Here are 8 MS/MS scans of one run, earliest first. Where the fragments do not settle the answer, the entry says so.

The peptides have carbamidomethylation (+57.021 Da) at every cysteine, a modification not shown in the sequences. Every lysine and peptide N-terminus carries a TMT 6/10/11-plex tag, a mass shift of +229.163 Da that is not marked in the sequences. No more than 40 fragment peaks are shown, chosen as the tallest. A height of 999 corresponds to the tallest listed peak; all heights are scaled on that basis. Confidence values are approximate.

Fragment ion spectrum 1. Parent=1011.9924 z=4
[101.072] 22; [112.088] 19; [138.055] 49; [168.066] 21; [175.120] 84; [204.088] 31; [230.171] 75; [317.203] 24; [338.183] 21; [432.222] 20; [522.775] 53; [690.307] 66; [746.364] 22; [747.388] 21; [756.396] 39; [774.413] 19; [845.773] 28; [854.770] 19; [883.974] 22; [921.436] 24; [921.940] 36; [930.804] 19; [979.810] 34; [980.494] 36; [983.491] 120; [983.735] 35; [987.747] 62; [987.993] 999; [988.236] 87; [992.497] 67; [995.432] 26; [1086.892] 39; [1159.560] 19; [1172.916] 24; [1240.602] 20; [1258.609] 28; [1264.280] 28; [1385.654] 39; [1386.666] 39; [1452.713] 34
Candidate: SGGGSGGGAARPVS(ph)PSPSVLSEGRNEPELQLDEEQER
Est. probability: 0.35
Alternatives: SGGGSGGGAARPVSPS(ph)PSVLSEGRNEPELQLDEEQER (prob. 0.35); SGGGSGGGAARPVSPSPS(ph)VLSEGRNEPELQLDEEQER (prob. 0.10); SGGGSGGGAARPVSPSPSVLS(ph)EGRNEPELQLDEEQER (prob. 0.05)
The site of the modification is ambiguous.
Peak annotations (best match):
[101.072] 22 = immonium Q; [112.088] 19 = immonium R-NH3; [138.055] 49 = ?; [168.066] 21 = ?; [175.120] 84 = y1; [204.088] 31 = ?; [230.171] 75 = intact tag; [317.203] 24 = b1; [338.183] 21 = ?; [432.222] 20 = y3; [522.775] 53 = b11++; [690.307] 66 = y5; [746.364] 22 = b8; [747.388] 21 = b16-H3PO4++; [756.396] 39 = ?; [774.413] 19 = ?; [845.773] 28 = ?; [854.770] 19 = ?; [883.974] 22 = ?; [921.436] 24 = y15++; [921.940] 36 = y15++ iso1; [930.804] 19 = ?; [979.810] 34 = ?; [980.494] 36 = ?; [983.491] 120 = ?; [983.735] 35 = ?; [987.747] 62 = ?; [987.993] 999 = ?; [988.236] 87 = ?; [992.497] 67 = ?; [995.432] 26 = ?; [1086.892] 39 = ?; [1159.560] 19 = y9; [1172.916] 24 = ?; [1240.602] 20 = ?; [1258.609] 28 = ?; [1264.280] 28 = ?; [1385.654] 39 = y11; [1386.666] 39 = y11 iso1; [1452.713] 34 = ?

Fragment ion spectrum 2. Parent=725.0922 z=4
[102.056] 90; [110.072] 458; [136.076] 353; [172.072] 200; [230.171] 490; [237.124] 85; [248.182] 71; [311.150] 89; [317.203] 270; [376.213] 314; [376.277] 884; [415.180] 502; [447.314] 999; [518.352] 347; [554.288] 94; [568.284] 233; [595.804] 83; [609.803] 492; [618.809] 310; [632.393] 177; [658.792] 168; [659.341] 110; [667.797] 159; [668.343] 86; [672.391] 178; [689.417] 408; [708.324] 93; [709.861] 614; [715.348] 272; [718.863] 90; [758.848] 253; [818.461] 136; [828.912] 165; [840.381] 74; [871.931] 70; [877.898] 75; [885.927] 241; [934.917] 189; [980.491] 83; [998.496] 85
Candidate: SDVS(ph)DIS(ph)THTVTYGNIEGNAAK
Est. probability: 0.40
Alternatives: SDVS(ph)DIST(ph)HTVTYGNIEGNAAK (prob. 0.25); SDVS(ph)DISTHT(ph)VTYGNIEGNAAK (prob. 0.20)
The site of the modification is ambiguous.
Peak annotations (best match):
[102.056] 90 = immonium E; [110.072] 458 = immonium H; [136.076] 353 = immonium Y; [172.072] 200 = int. GN; [230.171] 490 = intact tag; [237.124] 85 = ?; [248.182] 71 = ?; [311.150] 89 = ?; [317.203] 270 = b1; [376.213] 314 = ?; [376.277] 884 = y1; [415.180] 502 = ?; [447.314] 999 = y2; [518.352] 347 = y3; [554.288] 94 = ?; [568.284] 233 = ?; [595.804] 83 = ?; [609.803] 492 = ?; [618.809] 310 = ?; [632.393] 177 = y4; [658.792] 168 = ?; [659.341] 110 = ?; [667.797] 159 = b10-H3PO4++; [668.343] 86 = ?; [672.391] 178 = y5-NH3; [689.417] 408 = y5; [708.324] 93 = ?; [709.861] 614 = ?; [715.348] 272 = b5-H3PO4; [718.863] 90 = ?; [758.848] 253 = ?; [818.461] 136 = y6; [828.912] 165 = ?; [840.381] 74 = ?; [871.931] 70 = ?; [877.898] 75 = b14-H3PO4++; [885.927] 241 = ?; [934.917] 189 = b15-H3PO4++; [980.491] 83 = ?; [998.496] 85 = ?

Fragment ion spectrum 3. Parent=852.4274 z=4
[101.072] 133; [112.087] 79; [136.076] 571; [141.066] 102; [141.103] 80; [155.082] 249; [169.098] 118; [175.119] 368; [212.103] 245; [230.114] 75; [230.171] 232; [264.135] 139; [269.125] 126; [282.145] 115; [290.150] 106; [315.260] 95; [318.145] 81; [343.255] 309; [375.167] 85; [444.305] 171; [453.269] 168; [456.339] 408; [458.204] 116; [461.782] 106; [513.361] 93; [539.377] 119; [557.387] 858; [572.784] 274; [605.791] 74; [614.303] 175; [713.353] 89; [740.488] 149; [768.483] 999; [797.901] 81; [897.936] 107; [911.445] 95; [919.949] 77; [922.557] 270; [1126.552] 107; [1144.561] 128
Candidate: LLTPNPGYGTQVGTSPAPTT(ph)PTEEEDLRR
Est. probability: 0.85
Monoisotopic mass: 3405.6656 Da
Precursor error: +4.4 ppm
Peak annotations:
[101.072] 133 = immonium Q; [112.087] 79 = immonium R-NH3; [136.076] 571 = immonium Y; [141.066] 102 = ?; [141.103] 80 = int. PA-CO; [155.082] 249 = int. PG; [169.098] 118 = int. PA; [175.119] 368 = y1; [212.103] 245 = int. PN; [230.114] 75 = int. TQ; [230.171] 232 = intact tag; [264.135] 139 = ?; [269.125] 126 = int. NPG; [282.145] 115 = ?; [290.150] 106 = ?; [315.260] 95 = a1; [318.145] 81 = int. PGY; [343.255] 309 = b1; [375.167] 85 = int. PGYG; [444.305] 171 = y3; [453.269] 168 = ?; [456.339] 408 = b2; [458.204] 116 = ?; [461.782] 106 = ?; [513.361] 93 = ?; [539.377] 119 = b3-H2O; [557.387] 858 = b3; [572.784] 274 = y9++; [605.791] 74 = ?; [614.303] 175 = y10-H3PO4++; [713.353] 89 = y12-H3PO4++; [740.488] 149 = a5; [768.483] 999 = b5; [797.901] 81 = ?; [897.936] 107 = ?; [911.445] 95 = ?; [919.949] 77 = y17-H3PO4++; [922.557] 270 = b7; [1126.552] 107 = y9-H2O; [1144.561] 128 = y9

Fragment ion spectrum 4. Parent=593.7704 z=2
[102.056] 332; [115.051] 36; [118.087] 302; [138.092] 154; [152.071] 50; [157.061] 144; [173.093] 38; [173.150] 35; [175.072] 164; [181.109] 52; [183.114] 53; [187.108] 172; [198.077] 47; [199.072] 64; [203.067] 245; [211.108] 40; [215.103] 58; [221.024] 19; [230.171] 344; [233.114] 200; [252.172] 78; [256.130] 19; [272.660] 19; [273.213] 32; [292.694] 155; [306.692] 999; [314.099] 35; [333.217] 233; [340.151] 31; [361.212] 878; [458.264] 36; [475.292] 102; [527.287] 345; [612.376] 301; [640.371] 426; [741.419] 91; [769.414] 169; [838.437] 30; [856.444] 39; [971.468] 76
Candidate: MPS(ph)IESDV
Est. probability: 0.99
Monoisotopic mass: 1185.5191 Da
Precursor error: +6.0 ppm
Peak annotations:
[102.056] 332 = immonium E; [115.051] 36 = ?; [118.087] 302 = y1; [138.092] 154 = ?; [152.071] 50 = ?; [157.061] 144 = ?; [173.093] 38 = ?; [173.150] 35 = ?; [175.072] 164 = int. SD-CO; [181.109] 52 = ?; [183.114] 53 = ?; [187.108] 172 = ?; [198.077] 47 = ?; [199.072] 64 = ?; [203.067] 245 = int. SD; [211.108] 40 = ?; [215.103] 58 = y2-H2O; [221.024] 19 = ?; [230.171] 344 = intact tag; [233.114] 200 = y2; [252.172] 78 = ?; [256.130] 19 = ?; [272.660] 19 = ?; [273.213] 32 = ?; [292.694] 155 = ?; [306.692] 999 = ?; [314.099] 35 = ?; [333.217] 233 = a1; [340.151] 31 = ?; [361.212] 878 = b1; [458.264] 36 = b2; [475.292] 102 = ?; [527.287] 345 = b3-H3PO4; [612.376] 301 = ?; [640.371] 426 = b4-H3PO4; [741.419] 91 = ?; [769.414] 169 = b5-H3PO4; [838.437] 30 = ?; [856.444] 39 = b6-H3PO4; [971.468] 76 = b7-H3PO4

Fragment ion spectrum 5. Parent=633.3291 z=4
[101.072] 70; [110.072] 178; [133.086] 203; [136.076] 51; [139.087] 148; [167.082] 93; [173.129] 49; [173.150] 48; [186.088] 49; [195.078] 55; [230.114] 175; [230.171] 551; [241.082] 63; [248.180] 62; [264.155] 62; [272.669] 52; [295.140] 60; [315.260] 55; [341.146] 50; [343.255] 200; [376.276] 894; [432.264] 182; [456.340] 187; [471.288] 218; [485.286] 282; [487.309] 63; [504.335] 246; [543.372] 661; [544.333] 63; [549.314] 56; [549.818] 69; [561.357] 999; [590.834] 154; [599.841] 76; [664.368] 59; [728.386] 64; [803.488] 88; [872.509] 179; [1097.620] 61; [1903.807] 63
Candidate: LLSPYS(ph)PQTQETDSIGQK
Est. probability: 0.99
Monoisotopic mass: 2529.2769 Da
Precursor error: +4.1 ppm
Peak annotations:
[101.072] 70 = immonium Q; [110.072] 178 = ?; [133.086] 203 = ?; [136.076] 51 = immonium Y; [139.087] 148 = ?; [167.082] 93 = ?; [173.129] 49 = ?; [173.150] 48 = ?; [186.088] 49 = int. GQ; [195.078] 55 = ?; [230.114] 175 = int. QT; [230.171] 551 = intact tag; [241.082] 63 = ?; [248.180] 62 = ?; [264.155] 62 = ?; [272.669] 52 = y3-NH3++; [295.140] 60 = ?; [315.260] 55 = a1; [341.146] 50 = ?; [343.255] 200 = b1; [376.276] 894 = y1; [432.264] 182 = ?; [456.340] 187 = b2; [471.288] 218 = ?; [485.286] 282 = ?; [487.309] 63 = y2-NH3; [504.335] 246 = y2; [543.372] 661 = b3; [544.333] 63 = y3-NH3; [549.314] 56 = ?; [549.818] 69 = ?; [561.357] 999 = y3; [590.834] 154 = ?; [599.841] 76 = ?; [664.368] 59 = ?; [728.386] 64 = ?; [803.488] 88 = b5; [872.509] 179 = b6-H3PO4; [1097.620] 61 = b8-H3PO4; [1903.807] 63 = ?

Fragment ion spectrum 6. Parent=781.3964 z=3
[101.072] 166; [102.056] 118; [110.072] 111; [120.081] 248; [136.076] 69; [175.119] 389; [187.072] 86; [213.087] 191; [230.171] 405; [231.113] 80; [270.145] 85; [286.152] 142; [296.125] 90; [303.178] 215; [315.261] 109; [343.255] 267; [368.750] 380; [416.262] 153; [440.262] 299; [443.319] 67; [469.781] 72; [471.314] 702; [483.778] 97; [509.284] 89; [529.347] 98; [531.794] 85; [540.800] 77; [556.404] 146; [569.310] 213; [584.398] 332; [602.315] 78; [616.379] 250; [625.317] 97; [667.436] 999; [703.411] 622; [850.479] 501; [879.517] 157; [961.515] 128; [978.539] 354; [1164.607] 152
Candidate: LQIT(ph)PDSNGEQFSSLIQR
Est. probability: 0.99
Monoisotopic mass: 2341.1518 Da
Precursor error: +6.6 ppm
Peak annotations:
[101.072] 166 = immonium Q; [102.056] 118 = immonium E; [110.072] 111 = ?; [120.081] 248 = immonium F; [136.076] 69 = ?; [175.119] 389 = y1; [187.072] 86 = int. GE; [213.087] 191 = int. PD; [230.171] 405 = intact tag; [231.113] 80 = ?; [270.145] 85 = ?; [286.152] 142 = y2-NH3; [296.125] 90 = ?; [303.178] 215 = y2; [315.261] 109 = a1; [343.255] 267 = b1; [368.750] 380 = ?; [416.262] 153 = y3; [440.262] 299 = ?; [443.319] 67 = a2; [469.781] 72 = ?; [471.314] 702 = b2; [483.778] 97 = ?; [509.284] 89 = ?; [529.347] 98 = y4; [531.794] 85 = ?; [540.800] 77 = ?; [556.404] 146 = a3; [569.310] 213 = ?; [584.398] 332 = b3; [602.315] 78 = ?; [616.379] 250 = y5; [625.317] 97 = ?; [667.436] 999 = b4-H3PO4; [703.411] 622 = y6; [850.479] 501 = y7; [879.517] 157 = b6-H3PO4; [961.515] 128 = y8-NH3; [978.539] 354 = y8; [1164.607] 152 = y10

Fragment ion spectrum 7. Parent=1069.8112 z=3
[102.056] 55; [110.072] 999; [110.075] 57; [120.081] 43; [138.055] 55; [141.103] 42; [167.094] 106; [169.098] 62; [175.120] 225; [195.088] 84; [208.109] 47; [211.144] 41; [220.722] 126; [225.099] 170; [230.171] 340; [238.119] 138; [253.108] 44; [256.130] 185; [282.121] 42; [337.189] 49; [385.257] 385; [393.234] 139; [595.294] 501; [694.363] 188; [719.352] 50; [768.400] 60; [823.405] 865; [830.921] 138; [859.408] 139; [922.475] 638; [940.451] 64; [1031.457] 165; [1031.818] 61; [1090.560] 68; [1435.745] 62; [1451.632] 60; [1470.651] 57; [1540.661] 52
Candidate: YSDVEVPASVTGHSFASDGDSGTCS(ph)PLR
Est. probability: 0.70
Alternatives: YSDVEVPASVTGHSFASDGDS(ph)GTCSPLR (prob. 0.10); YSDVEVPASVTGHSFASDGDSGT(ph)CSPLR (prob. 0.10)
The site of the modification is ambiguous.
Peak annotations (best match):
[102.056] 55 = immonium E; [110.072] 999 = immonium H; [110.075] 57 = ?; [120.081] 43 = immonium F; [138.055] 55 = ?; [141.103] 42 = int. PA-CO; [167.094] 106 = int. GH-CO; [169.098] 62 = int. PA; [175.120] 225 = y1; [195.088] 84 = int. GH; [208.109] 47 = ?; [211.144] 41 = int. PL; [220.722] 126 = ?; [225.099] 170 = int. HS; [230.171] 340 = intact tag; [238.119] 138 = int. PAS-H2O; [253.108] 44 = ?; [256.130] 185 = int. PAS; [282.121] 42 = int. GHS; [337.189] 49 = ?; [385.257] 385 = y3; [393.234] 139 = b1; [595.294] 501 = b3; [694.363] 188 = b4; [719.352] 50 = ?; [768.400] 60 = ?; [823.405] 865 = b5; [830.921] 138 = ?; [859.408] 139 = y8-H3PO4; [922.475] 638 = b6; [940.451] 64 = ?; [1031.457] 165 = y10-H3PO4; [1031.818] 61 = ?; [1090.560] 68 = b8; [1435.745] 62 = ?; [1451.632] 60 = y14-H3PO4; [1470.651] 57 = ?; [1540.661] 52 = ?

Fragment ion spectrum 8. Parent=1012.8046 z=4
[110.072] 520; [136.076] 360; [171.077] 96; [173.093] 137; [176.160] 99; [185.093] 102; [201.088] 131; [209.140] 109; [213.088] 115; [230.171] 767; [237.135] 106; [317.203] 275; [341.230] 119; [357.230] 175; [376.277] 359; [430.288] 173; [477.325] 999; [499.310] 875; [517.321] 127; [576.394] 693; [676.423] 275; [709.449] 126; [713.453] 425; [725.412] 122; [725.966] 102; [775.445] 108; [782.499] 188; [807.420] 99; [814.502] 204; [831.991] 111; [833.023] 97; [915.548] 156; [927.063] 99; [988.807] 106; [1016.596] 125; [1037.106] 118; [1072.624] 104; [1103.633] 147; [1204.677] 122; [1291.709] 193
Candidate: SLS(ph)PIIGKDVLTSTYGATAETLSTSTTTHVTK
Est. probability: 0.99
Monoisotopic mass: 4047.1637 Da
Precursor error: +6.3 ppm
Peak annotations:
[110.072] 520 = immonium H; [136.076] 360 = immonium Y; [171.077] 96 = ?; [173.093] 137 = int. AT; [176.160] 99 = ?; [185.093] 102 = ?; [201.088] 131 = int. AE; [209.140] 109 = int. HV-CO; [213.088] 115 = ?; [230.171] 767 = intact tag; [237.135] 106 = int. HV; [317.203] 275 = b1; [341.230] 119 = ?; [357.230] 175 = y4++; [376.277] 359 = y1; [430.288] 173 = b2; [477.325] 999 = y2; [499.310] 875 = b3-H3PO4; [517.321] 127 = ?; [576.394] 693 = y3; [676.423] 275 = b9-H3PO4++; [709.449] 126 = b5-H3PO4; [713.453] 425 = y4; [725.412] 122 = b9++; [725.966] 102 = ?; [775.445] 108 = ?; [782.499] 188 = b11-H3PO4++; [807.420] 99 = b5; [814.502] 204 = y5; [831.991] 111 = ?; [833.023] 97 = b12-H3PO4++; [915.548] 156 = y6; [927.063] 99 = b14-H3PO4++; [988.807] 106 = ?; [1016.596] 125 = y7; [1037.106] 118 = b16-H3PO4++; [1072.624] 104 = b17-H3PO4++; [1103.633] 147 = y8; [1204.677] 122 = y9; [1291.709] 193 = y10

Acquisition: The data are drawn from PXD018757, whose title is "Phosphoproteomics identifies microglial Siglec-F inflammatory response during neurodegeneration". The origin of the sample is Mus musculus. Phosphoproteomics of mouse models of neurodegeneration (CK-p25, 5XFAD, Tau P301S) in hippocampus and cortex, compared with wild-type or control mice. TMT-multiplexed peptides were enriched for phosphotyrosine, MAPK/CDK substrate motifs or global phosphopeptides. Experimental condition: method: TMT labelled, phosphopeptide enrichment, LC-MS/MS. Peptides were generated by digestion with trypsin. Fragmented using HCD.